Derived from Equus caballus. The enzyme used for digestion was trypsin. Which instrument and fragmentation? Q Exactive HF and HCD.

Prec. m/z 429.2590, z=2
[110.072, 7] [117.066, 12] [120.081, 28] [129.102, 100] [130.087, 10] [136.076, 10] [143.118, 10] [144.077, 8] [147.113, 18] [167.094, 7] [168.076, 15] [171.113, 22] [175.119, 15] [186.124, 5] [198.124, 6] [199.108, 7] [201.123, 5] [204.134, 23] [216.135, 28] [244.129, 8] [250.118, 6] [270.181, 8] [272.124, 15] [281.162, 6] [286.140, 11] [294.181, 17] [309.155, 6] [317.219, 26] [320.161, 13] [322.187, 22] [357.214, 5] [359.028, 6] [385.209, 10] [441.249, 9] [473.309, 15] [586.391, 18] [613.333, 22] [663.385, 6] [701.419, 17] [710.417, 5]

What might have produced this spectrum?
[+57.0215]-VDLGVLGK
Certainty: 0.85

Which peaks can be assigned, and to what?
ion	m/z
a1	129.102
y1-NH3	130.087
internal LG-CO	143.118
y1	147.113
internal LG	171.113
y2-H2O	186.124
y2	204.134
a2	244.129
internal LGV	270.181
b2	272.124
internal DLG	286.140
y3	317.219
a3	357.214
b3	385.209
y5	473.309
y6	586.391
y7	701.419

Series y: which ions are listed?
y1, y2, y3, y5, y6 and y7.